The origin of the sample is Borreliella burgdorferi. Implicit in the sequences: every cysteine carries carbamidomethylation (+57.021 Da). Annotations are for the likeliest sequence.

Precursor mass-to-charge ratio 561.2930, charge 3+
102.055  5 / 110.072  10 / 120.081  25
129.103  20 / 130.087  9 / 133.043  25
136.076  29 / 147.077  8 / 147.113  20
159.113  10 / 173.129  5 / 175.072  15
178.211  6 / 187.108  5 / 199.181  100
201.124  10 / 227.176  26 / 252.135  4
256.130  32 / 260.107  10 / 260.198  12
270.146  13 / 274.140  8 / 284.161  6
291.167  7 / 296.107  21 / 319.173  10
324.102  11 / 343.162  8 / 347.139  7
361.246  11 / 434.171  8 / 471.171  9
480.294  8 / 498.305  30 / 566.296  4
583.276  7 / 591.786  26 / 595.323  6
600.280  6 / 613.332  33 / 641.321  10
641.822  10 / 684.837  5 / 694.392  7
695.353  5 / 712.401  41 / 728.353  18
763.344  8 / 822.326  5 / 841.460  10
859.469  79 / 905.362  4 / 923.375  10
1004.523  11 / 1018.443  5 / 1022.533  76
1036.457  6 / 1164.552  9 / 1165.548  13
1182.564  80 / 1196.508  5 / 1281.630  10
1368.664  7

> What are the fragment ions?
147.11 y1, 260.20 y2, 361.25 y3, 498.31 y4, 613.33 y5, 712.40 y6, 859.47 y7, 1022.53 y8, 1182.56 y9, 591.79 y9(2+), 1281.63 y10, 641.32 y10(2+), 1368.66 y11, 684.84 y11(2+), 728.35 y12(2+), 227.18 b2, 129.10 y1-H2O, 130.09 y1-NH3, 480.29 y4-H2O, 595.32 y5-H2O, 694.39 y6-H2O, 841.46 y7-H2O, 1004.52 y8-H2O, 1164.55 y9-H2O, 1165.55 y9-NH3, 583.28 y9-NH3(2+), 199.18 a2, 147.08 internal SS-CO, 159.11 internal SV-CO, 173.13 internal LS-CO, 175.07 internal SS, 187.11 internal SV, 201.12 internal LS, 256.13 internal SSV-H2O, 260.11 internal VC, 274.14 internal SSV, 296.11 internal CY-CO, 324.10 internal CY, 347.14 internal SVC, 434.17 internal SSVC, 471.17 internal CYF, 110.07 imm. H, 120.08 imm. F, 133.04 imm. C(cam), 136.08 imm. Y, 641.82 y10(2+) M+1

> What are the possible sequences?
ILSSVCYFVDHTIK
ID confidence: firm, 99%

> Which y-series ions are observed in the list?
y1, y2, y3, y4, y5, y6, y7, y8, y9, y10, y11 and y12.